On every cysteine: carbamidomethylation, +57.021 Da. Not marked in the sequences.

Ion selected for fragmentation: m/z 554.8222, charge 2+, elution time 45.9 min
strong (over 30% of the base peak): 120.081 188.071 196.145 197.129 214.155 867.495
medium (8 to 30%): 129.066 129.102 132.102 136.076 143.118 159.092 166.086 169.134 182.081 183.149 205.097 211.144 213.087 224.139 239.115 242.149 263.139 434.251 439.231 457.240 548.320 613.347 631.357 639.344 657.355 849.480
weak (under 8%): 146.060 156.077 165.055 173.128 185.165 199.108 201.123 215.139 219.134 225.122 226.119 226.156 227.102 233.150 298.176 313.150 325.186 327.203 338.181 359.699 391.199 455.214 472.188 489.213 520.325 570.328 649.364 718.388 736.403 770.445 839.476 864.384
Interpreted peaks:
ion	m/z
a2	214.155
y8	867.495
y8^2	434.251
y4	457.240
b2	242.149
y6	657.355
b2-H2O	224.139
int(PISLH)	548.320
y8-H2O	849.480
y4-H2O	439.231
y6-H2O	639.344
y1	132.102
y2	219.134
y2-H2O	201.123
y7	770.445
b2-NH3	225.122
int(PISLHT)	649.364
int(SLH)	338.181
int(PIS)	298.176
y5	570.328
ID: QIPISLHTSL [0.99]
Modifications: none; Formula: C50H85N13O15; Monoisotopic mass: 1107.6288 Da; Error: +0.9 ppm; Matched intensity: 40%; Backbone bonds with an ion: 7 of 9; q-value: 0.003; Peptide ends: one end was not made by the enzyme

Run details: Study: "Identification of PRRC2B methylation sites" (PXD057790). Derived from Homo sapiens. Conditions of this sample: strain: HEK 293T; extract: chymotrypsin digest. Digestion enzyme: chymotrypsin. Acquisition details: instrument Q Exactive, fragmentation HCD.